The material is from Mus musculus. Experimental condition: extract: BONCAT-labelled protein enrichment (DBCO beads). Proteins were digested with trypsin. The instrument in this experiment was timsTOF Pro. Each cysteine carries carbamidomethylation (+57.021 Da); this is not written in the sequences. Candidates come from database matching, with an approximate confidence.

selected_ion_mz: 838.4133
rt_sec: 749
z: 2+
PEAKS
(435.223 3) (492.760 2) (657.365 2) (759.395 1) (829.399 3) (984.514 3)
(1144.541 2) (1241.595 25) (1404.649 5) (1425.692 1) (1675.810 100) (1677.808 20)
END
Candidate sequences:
#1 ASLYPCPETPQERK, probability 0.90
PTMs: only the fixed ones; Theoretical neutral mass: 1674.8036 Da; Share of listed intensity explained: 86%; Bonds covered: 5 of 13; Protein match: V-type proton ATPase 116 kDa subunit a 1 (Atp6v0a1, Q9Z1G4); Observed mass: 1674.812 Da
Assigned peaks: 435.223 -> b4, 492.760 -> y8(2+), 657.365 -> y5, 829.399 -> parent-H2O(2+), 984.514 -> y8, 1144.541 -> y9, 1241.595 -> y10, 1404.649 -> y11, 1675.810 -> parent